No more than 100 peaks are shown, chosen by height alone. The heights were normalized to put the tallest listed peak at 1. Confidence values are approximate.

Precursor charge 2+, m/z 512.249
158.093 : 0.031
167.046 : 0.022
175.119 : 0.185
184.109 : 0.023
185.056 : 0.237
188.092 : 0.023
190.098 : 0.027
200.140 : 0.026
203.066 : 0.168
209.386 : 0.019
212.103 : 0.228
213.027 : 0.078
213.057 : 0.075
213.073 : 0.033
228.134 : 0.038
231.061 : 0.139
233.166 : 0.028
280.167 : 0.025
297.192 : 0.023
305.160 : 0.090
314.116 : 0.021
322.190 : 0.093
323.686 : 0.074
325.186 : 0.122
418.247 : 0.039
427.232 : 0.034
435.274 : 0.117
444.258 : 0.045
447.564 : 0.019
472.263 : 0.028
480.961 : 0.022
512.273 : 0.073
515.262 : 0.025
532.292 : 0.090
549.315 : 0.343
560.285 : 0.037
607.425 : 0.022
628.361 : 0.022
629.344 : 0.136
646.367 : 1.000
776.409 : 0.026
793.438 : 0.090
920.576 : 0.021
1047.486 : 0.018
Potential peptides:
1. DDFPNLFR (very high, 99%)
Calculated monoisotopic mass: 1022.4821 Da | Cleavages seen: 6 of 7 | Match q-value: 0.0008 | From protein: Acetyl-CoA carboxylase 1 (ACACA, Q13085) | Location: 328-335 | Taxon: Homo sapiens | Precursor neutral mass: 1022.483 Da
Fragment ions:
| m/z | ion |
|---|---|
| 158.09 | y1-NH3 |
| 175.12 | y1 |
| 184.11 | internal PN-CO |
| 200.14 | internal NL-CO |
| 203.07 | a2 |
| 212.10 | internal PN |
| 228.13 | internal NL |
| 231.06 | b2 |
| 305.16 | y2-NH3 |
| 322.19 | y2 |
| 323.69 | y5++ |
| 325.19 | internal PNL |
| 418.25 | y3-NH3 |
| 435.27 | y3 |
| 532.29 | y4-NH3 |
| 549.32 | y4 |
| 629.34 | y5-NH3 |
| 646.37 | y5 |
| 776.41 | y6-NH3 |
| 793.44 | y6 |

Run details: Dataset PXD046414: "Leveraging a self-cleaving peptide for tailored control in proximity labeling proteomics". The biological source of the sample is Homo sapiens. Recorded for this sample: material: cells; extract: streptavidin pull-down of biotinylated proteins. Proteins were proteolysed with trypsin. Acquired on Q Exactive HF. Note that fragments of known charge are reported as if singly charged.